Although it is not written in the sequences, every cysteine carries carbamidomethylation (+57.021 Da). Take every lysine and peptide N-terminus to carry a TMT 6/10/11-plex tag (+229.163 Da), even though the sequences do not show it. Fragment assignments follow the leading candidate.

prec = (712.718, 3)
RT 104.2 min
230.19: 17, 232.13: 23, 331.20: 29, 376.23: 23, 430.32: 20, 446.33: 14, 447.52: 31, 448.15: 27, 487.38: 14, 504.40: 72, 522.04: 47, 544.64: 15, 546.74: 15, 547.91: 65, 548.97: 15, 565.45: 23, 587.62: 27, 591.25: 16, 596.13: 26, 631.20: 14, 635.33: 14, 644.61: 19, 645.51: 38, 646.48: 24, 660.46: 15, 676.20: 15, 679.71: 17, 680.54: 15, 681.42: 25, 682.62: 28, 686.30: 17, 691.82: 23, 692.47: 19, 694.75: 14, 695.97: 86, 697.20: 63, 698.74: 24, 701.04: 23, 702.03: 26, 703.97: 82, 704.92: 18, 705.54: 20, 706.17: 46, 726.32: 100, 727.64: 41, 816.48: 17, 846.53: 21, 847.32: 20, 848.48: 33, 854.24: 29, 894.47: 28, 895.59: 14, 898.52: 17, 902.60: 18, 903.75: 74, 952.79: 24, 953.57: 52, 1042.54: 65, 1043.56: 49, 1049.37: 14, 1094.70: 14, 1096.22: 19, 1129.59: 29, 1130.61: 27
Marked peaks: 232.13 = y2+ +GR | 331.20 = y3+ +V | 430.32 = y4+ +V | 1042.54 = y10+ | 522.04 = y10++ | 1129.59 = y11+ +S | 565.45 = y11++ | 706.17 = y14++ +PAL | 487.38 = b3+ +AAD | 726.32 = b6+ +PAA | 894.47 = b8+ +PA | 504.40 = b9++ +L | 1094.70 = b10+ +S | 547.91 = b10++ | 854.24 = b16++ | 903.75 = b17++ +V | 895.59 = b8+ M+1 | 1043.56 = y10+ M+1
Best candidate: AADPAAPALSPNGCALVVGR, 90%
Formula: C89[13C]4H155N26[15N]O28S; Monoisotopic mass: 2135.1360 Da; Explained intensity: 39%; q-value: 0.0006; Organism: Paratrimastix pyriformis; Measured neutral mass: 2135.132 Da; Order not fixed by the main ion series: A1-D3, P4-A6, P7-A8, P11-L16, G19-R20

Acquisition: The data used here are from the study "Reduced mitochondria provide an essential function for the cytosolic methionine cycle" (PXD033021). In terms of species, the sample is from Paratrimastix pyriformis. Protein cleavage by trypsin. MS2 spectra: CID, acquired on Orbitrap Fusion. Fragment m/z values are accurate only to about 0.5.